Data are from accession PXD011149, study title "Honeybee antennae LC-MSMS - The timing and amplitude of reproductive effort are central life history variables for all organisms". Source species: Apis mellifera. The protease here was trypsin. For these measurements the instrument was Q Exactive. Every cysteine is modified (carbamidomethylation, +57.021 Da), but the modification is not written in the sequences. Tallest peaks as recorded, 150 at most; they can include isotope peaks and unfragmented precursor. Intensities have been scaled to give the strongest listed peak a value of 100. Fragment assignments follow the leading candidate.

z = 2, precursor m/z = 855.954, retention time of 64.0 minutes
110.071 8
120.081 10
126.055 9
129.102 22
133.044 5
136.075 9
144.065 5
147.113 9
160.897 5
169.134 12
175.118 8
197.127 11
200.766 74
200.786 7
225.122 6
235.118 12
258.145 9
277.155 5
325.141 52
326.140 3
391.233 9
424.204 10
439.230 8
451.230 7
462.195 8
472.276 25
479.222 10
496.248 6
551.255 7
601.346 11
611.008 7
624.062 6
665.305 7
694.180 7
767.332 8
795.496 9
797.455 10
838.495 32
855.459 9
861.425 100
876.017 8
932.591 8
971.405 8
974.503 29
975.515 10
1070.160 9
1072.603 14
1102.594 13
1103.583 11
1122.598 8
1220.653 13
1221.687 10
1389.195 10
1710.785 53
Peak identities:
y1 147.113
y3 391.233
y4 551.255
y5 665.305
y7 861.425
y8 974.503
b5 496.248
y1-H2O 129.102
y2-NH3 277.155
b5-NH3 479.222
int PNNL 439.230
imm(F) 120.081
imm(C(cam)) 133.044
Likeliest peptide: LGPNNLQLPVNCPFK, very high
Modifications: only the fixed ones
Elemental formula: C77H123N21O21S
Cleavages seen: 7 of 14
Source protein: Catalase (Cat, A0A7M7L745)
Residues: 449-463
Organism: Apis mellifera
Measured neutral mass: 1709.893 Da
Order taken from the database: L1-N5, L6-Q7, P9-V10, P13-F14